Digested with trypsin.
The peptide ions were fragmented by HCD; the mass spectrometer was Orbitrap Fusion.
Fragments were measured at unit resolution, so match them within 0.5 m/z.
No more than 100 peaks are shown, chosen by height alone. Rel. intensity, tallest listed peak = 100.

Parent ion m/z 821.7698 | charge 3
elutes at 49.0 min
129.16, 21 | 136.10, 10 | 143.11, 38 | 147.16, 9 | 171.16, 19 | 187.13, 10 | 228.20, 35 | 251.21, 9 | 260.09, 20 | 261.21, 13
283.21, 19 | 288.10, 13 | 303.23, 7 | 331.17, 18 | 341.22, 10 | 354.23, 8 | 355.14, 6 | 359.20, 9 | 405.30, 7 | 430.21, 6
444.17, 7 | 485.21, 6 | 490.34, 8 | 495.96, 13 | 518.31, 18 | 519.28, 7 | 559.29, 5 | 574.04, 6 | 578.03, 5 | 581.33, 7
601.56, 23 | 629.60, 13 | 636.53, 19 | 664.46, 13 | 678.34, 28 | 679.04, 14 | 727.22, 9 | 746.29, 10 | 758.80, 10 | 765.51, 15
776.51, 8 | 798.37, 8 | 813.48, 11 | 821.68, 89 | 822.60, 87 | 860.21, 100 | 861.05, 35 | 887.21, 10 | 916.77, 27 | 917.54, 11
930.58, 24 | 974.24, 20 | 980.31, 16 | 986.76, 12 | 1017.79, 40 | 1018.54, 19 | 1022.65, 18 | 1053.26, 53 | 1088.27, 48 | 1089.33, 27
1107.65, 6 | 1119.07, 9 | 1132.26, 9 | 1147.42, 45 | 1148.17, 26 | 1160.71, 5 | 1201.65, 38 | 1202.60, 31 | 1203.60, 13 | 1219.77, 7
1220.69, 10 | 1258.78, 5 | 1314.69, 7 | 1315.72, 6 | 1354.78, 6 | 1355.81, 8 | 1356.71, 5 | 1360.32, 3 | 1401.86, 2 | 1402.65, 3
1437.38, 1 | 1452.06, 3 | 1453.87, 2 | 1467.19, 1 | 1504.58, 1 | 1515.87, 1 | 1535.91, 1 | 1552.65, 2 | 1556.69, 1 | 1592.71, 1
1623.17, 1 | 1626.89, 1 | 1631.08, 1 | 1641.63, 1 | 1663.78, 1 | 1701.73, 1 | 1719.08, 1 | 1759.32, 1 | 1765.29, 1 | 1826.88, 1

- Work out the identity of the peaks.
  - 147.16: y1 +K
- 341.22: y3 +HG
- 664.46: y6 +PPE
- 495.96: y9++ +GRL
- 1201.65: y12 +PGG
- 601.56: y12++
- 1314.69: y13 +L
- 1452.06: y14 +H
- 1719.08: y17 +PGL
- 860.21: y17++
- 574.04: y17+++
- 916.77: y18++ +I
- 974.24: y19++ +D
- 1017.79: y20++ +S
- 679.04: y20+++
- 1053.26: y21++ +A
- 1119.07: y22++ +M
- 746.29: y22+++
- 1147.42: y23++ +G
- 798.37: y24+++ +V
- 171.16: b2 +AV
- 228.20: b3 +G
- 359.20: b4 +M
- 430.21: b5 +A
- 129.16: y1-H2O
- 187.13: y2-NH3
- 143.11: a2
- 331.17: a4
- 1202.60: y12 isotope
- 1315.72: y13 isotope

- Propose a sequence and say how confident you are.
  AVGMASDIPGLHLPGGGRLPPEHGK 0.99

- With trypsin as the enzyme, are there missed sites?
  1, after R18.

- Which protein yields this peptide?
  Golgi-specific brefeldin A-resistance guanine nucleotide exchange factor 1 (GBF1, Q92538), residues 635 to 659.

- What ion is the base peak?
  mz=860.21; ion=y17++; description=the last 17 residues (PGLHLPGGGRLPPEHGK), charge 2+